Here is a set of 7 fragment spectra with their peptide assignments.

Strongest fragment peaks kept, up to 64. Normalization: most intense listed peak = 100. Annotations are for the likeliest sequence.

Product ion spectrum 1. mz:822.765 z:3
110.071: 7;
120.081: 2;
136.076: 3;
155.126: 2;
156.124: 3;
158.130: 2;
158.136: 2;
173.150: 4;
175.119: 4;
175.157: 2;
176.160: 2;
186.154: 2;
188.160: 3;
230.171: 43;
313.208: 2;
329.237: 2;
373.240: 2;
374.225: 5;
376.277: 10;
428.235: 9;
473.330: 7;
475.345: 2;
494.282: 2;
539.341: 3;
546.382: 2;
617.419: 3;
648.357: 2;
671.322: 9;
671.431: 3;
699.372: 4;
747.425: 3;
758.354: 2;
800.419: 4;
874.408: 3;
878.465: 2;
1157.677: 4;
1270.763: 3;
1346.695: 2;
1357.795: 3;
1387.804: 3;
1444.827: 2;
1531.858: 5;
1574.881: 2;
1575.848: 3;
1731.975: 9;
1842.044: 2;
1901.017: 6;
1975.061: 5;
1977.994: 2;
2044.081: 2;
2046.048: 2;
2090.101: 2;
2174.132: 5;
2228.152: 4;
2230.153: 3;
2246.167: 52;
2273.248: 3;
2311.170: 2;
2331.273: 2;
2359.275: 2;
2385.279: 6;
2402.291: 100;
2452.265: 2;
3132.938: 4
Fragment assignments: 376.277 is y1 | 539.341 is y2 | 699.372 is y3 | 800.419 is y4 | 1157.677 is y5 | 1270.763 is y6 | 1357.795 is y7 | 1444.827 is y8 | 1531.858 is y9 | 1731.975 is y11 | 1975.061 is y13 | 2090.101 is y14 | 428.235 is b2-CH4SO | 671.322 is b4-CH4SO | 758.354 is b5-CH4SO | 136.076 is Y immonium | 230.171 is whole tag
Best candidate: (tmt)-M(ox)DQDSLSSSLK(tmt)TC(cam)YK(tmt)
Estimated confidence: 0.90
Also possible: none in contention
Intensity explained: 30% | Measured neutral mass: 2465.273 Da | Order not shown by the fragments: Q3-D4, S5-L6

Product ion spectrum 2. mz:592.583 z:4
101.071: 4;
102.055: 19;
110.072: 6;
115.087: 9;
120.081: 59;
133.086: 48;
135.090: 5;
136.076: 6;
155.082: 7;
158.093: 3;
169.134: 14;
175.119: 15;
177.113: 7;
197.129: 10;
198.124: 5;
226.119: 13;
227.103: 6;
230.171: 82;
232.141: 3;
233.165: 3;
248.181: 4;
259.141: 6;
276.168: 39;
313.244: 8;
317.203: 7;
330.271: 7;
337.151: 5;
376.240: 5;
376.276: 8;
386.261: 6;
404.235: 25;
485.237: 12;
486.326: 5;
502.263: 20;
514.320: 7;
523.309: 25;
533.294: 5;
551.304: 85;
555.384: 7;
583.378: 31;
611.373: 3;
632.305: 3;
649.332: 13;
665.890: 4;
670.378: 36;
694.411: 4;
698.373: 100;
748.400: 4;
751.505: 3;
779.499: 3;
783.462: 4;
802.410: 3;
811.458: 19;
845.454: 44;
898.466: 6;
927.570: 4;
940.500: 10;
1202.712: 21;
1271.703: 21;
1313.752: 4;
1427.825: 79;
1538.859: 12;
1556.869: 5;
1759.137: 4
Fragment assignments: 175.119 is y1 | 276.168 is y2 | 502.263 is y4 | 649.332 is y5 | 748.400 is y6 | 845.454 is y7 | 1202.712 is y8 | 665.890 is y9++ | 1427.825 is y10 | 1556.869 is y11 | 317.203 is b1 | 404.235 is b2 | 551.304 is b3 | 698.373 is b4 | 811.458 is b5 | 940.500 is b6 | 158.093 is y1-NH3 | 259.141 is y2-NH3 | 485.237 is y4-NH3 | 632.305 is y5-NH3 | 1313.752 is y9-NH3 | 1538.859 is y11-H2O | 533.294 is b3-H2O | 376.240 is a2 | 523.309 is a3 | 670.378 is a4 | 783.462 is a5 | 169.134 is internal-PV-CO | 197.129 is internal-PV | 198.124 is internal-PQ-CO | 226.119 is internal-PQ | 227.103 is internal-EP | 486.326 is internal-QK(tmt) | 583.378 is internal-PQK(tmt) | 779.499 is internal-PQK(tmt)PV | 101.071 is Q immonium | 102.055 is E immonium | 120.081 is F immonium | 230.171 is whole tag
Best candidate: (tmt)-SSFFIEPQK(tmt)PVFPETR
Estimated confidence: 0.99
Also possible: none in contention
Intensity explained: 81% | Measured neutral mass: 2366.303 Da | Order not shown by the fragments: P13-E14

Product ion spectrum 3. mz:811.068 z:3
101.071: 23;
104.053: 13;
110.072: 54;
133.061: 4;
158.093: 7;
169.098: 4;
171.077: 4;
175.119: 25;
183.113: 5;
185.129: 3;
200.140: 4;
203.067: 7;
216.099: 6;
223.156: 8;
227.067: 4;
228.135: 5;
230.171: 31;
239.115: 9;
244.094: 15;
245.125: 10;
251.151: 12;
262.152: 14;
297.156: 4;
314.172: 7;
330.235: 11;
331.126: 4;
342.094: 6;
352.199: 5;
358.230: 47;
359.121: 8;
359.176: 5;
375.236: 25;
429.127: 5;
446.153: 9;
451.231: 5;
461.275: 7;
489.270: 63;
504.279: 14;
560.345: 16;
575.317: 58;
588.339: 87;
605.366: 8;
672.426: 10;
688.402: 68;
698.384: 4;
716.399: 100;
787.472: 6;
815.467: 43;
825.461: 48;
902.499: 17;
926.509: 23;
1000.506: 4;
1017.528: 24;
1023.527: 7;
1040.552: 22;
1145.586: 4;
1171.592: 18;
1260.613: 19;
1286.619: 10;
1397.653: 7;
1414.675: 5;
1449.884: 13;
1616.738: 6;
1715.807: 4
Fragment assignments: 175.119 is y1 | 262.152 is y2 | 375.236 is y3 | 504.279 is y4 | 575.317 is y5 | 688.402 is y6 | 825.461 is y7 | 926.509 is y8 | 1040.552 is y9 | 1171.592 is y10 | 1286.619 is y11 | 1414.675 is y12 | 1616.738 is y14 | 1715.807 is y15 | 358.230 is b1 | 489.270 is b2 | 588.339 is b3 | 716.399 is b4 | 815.467 is b5 | 902.499 is b6 | 1017.528 is b7 | 1145.586 is b8 | 1260.613 is b9 | 158.093 is y1-NH3 | 245.125 is y2-NH3 | 1023.527 is y9-NH3 | 1397.653 is y12-NH3 | 698.384 is b4-H2O | 1000.506 is b7-NH3 | 330.235 is a1 | 461.275 is a2 | 560.345 is a3 | 787.472 is a5 | 185.129 is internal-LA | 200.140 is internal-VQ-CO | 203.067 is internal-SD | 216.099 is internal-NT | 223.156 is internal-HL-CO | 228.135 is internal-VQ | 239.115 is internal-TH | 244.094 is internal-DQ | 251.151 is internal-HL | 314.172 is internal-LAE | 331.126 is internal-SDQ | 352.199 is internal-THL | 359.121 is internal-DQD | 359.176 is internal-MVQ | 446.153 is internal-SDQD | 451.231 is internal-HLAE | 101.071 is Q immonium | 104.053 is M immonium | 110.072 is H immonium | 230.171 is whole tag
Best candidate: (tmt)-QMVQVSDQDMNTHLAEISR
Estimated confidence: 0.99
Also possible: none in contention
Intensity explained: 94% | Measured neutral mass: 2430.182 Da | Order not shown by the fragments: none

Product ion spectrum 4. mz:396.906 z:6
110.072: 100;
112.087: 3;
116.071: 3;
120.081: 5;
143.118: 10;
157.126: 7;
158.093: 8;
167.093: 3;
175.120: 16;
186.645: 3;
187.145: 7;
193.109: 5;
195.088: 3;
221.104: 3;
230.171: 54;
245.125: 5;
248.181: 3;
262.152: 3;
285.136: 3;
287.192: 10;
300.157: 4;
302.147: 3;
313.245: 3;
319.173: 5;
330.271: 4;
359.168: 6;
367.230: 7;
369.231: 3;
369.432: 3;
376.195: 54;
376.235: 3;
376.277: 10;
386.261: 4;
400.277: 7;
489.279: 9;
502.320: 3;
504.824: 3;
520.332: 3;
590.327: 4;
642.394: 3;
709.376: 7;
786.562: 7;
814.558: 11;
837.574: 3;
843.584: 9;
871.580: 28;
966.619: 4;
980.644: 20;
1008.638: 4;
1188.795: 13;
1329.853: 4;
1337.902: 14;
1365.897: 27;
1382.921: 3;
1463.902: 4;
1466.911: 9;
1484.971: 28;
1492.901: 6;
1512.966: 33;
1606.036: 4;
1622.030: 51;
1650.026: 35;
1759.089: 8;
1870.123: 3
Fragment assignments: 175.120 is y1 | 262.152 is y2 | 319.173 is y3 | 376.195 is y4 | 489.279 is y5 | 590.327 is y6 | 287.192 is b1 | 400.277 is b2 | 814.558 is b4 | 871.580 is b5 | 1008.638 is b6 | 504.824 is b6++ | 1365.897 is b7 | 1512.966 is b8 | 1650.026 is b9 | 158.093 is y1-NH3 | 245.125 is y2-NH3 | 302.147 is y3-NH3 | 359.168 is y4-NH3 | 709.376 is y7-H2O | 1870.123 is b11-H2O | 786.562 is a4 | 843.584 is a5 | 980.644 is a6 | 1337.902 is a7 | 1484.971 is a8 | 1622.030 is a9 | 167.093 is internal-GH-CO | 195.088 is internal-GH | 285.136 is internal-FH | 642.394 is internal-HK(tmt)F | 110.072 is H immonium | 112.087 is R-NH3 immonium | 120.081 is F immonium | 230.171 is whole tag
Best candidate: (tmt)-GLGK(tmt)GHK(tmt)FHHTIGGSR
Estimated confidence: 0.99
Also possible: none in contention
Intensity explained: 80% | Measured neutral mass: 2375.392 Da | Order not shown by the fragments: G3-K4

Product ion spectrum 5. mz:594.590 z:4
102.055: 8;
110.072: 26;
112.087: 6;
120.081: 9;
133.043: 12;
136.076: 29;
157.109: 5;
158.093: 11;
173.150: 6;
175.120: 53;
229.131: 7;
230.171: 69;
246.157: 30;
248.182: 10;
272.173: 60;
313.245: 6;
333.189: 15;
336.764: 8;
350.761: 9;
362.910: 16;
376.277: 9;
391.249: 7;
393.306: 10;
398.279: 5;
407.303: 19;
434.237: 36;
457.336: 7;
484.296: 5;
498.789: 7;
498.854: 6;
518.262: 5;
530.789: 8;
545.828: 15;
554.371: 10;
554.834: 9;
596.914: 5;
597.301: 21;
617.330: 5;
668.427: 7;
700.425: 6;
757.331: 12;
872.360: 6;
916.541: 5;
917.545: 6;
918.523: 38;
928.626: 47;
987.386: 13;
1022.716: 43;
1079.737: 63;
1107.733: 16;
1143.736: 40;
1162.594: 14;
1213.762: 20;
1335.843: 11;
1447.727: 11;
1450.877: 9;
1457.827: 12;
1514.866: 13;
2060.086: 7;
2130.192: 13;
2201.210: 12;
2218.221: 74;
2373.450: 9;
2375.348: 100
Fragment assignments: 175.120 is y1 | 246.157 is y2 | 918.523 is y6 | 1162.594 is y8 | 1447.727 is y11 | 350.761 is b2++ | 407.303 is b3++ | 928.626 is b4 | 1213.762 is b7 | 1457.827 is b9 | 2130.192 is b13 | 157.109 is y1-H2O | 158.093 is y1-NH3 | 229.131 is y2-NH3 | 2375.348 is prec | 102.055 is E immonium | 112.087 is R-NH3 immonium | 230.171 is whole tag
Best candidate: (tmt)-LK(tmt)LDGLDEDGEK(tmt)EAR
Estimated confidence: 0.99
Also possible: none in contention
Intensity explained: 40% | Measured neutral mass: 2374.331 Da | Order not shown by the fragments: L1-K2, G5-D7, E8-D9, G10-E13

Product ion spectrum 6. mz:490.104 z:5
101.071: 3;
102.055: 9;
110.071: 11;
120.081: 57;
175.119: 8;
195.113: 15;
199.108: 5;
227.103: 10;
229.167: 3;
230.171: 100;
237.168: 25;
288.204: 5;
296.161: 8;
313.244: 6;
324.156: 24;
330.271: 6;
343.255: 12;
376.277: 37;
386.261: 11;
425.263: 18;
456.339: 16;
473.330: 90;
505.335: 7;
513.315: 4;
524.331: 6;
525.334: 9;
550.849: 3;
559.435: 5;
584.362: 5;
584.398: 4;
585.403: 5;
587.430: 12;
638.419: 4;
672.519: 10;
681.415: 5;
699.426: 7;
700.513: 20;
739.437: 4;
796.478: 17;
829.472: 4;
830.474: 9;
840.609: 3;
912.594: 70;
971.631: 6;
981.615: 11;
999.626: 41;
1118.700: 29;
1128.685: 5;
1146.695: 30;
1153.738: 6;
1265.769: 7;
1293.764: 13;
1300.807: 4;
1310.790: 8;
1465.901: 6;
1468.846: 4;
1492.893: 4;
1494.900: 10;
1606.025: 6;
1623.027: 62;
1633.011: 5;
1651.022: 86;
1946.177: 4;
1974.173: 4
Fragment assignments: 376.277 is y1 | 473.330 is y2 | 237.168 is y2++ | 699.426 is y4 | 796.478 is y5 | 1153.738 is y6 | 1300.807 is y7 | 587.430 is b1 | 700.513 is b2 | 912.594 is b4 | 999.626 is b5 | 1146.695 is b6 | 1293.764 is b7 | 1651.022 is b8 | 1974.173 is b11 | 584.362 is y3-H2O | 681.415 is y4-H2O | 981.615 is b5-H2O | 1128.685 is b6-H2O | 1633.011 is b8-H2O | 559.435 is a1 | 672.519 is a2 | 971.631 is a5 | 1118.700 is a6 | 1265.769 is a7 | 1623.027 is a8 | 1946.177 is a11 | 195.113 is internal-PP | 199.108 is internal-PE-CO | 227.103 is internal-PE | 324.156 is internal-PPE | 505.335 is internal-FK(tmt) | 739.437 is internal-SFFK(tmt) | 102.055 is E immonium | 120.081 is F immonium | 230.171 is whole tag
Best candidate: (tmt)-K(tmt)LPDSFFK(tmt)PPEPK(tmt)
Estimated confidence: 0.99
Also possible: none in contention
Intensity explained: 81% | Measured neutral mass: 2445.484 Da | Order not shown by the fragments: P3-D4, P10-E11

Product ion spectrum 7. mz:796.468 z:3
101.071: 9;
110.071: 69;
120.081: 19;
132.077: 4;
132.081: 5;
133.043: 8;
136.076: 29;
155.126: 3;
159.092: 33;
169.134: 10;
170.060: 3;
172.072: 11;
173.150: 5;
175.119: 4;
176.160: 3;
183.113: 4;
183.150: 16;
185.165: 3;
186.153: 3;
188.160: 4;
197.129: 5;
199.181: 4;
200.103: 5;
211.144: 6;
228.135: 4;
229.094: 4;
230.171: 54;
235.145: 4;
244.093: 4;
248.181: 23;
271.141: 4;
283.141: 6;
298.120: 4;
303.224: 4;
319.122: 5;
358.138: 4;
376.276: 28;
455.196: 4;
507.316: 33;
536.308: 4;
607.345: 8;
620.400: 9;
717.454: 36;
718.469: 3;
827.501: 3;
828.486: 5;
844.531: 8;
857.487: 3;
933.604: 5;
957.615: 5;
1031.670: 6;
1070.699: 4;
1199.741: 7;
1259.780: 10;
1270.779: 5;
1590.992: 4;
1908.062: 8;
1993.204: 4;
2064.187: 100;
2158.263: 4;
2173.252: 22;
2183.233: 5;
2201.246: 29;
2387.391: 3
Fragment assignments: 844.531 is b3 | 957.615 is b4 | 1070.699 is b5 | 1199.741 is b6 | 1270.779 is b7 | 244.093 is y2-H2O | 827.501 is b3-NH3 | 2387.391 is prec | 101.071 is Q immonium | 110.071 is H immonium | 120.081 is F immonium | 230.171 is whole tag
Best candidate: (tmt)-K(tmt)QELLEALTK(tmt)HFQD
Estimated confidence: 0.90
Also possible: none in contention
Intensity explained: 25% | Measured neutral mass: 2386.382 Da | Order not shown by the fragments: K1-E3, L8-D14

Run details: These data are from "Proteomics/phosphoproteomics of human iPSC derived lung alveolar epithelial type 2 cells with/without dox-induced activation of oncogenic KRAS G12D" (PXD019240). The biological material was derived from Homo sapiens. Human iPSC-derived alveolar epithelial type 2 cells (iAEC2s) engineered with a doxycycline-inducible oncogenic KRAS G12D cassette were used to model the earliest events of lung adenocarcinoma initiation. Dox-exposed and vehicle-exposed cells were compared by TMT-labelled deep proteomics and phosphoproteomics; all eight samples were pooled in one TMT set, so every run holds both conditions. The peptides come from proteins digested with trypsin. Instrument: Q Exactive HF-X. Where isotope peaks gave a fragment's charge, it was converted to its singly charged m/z.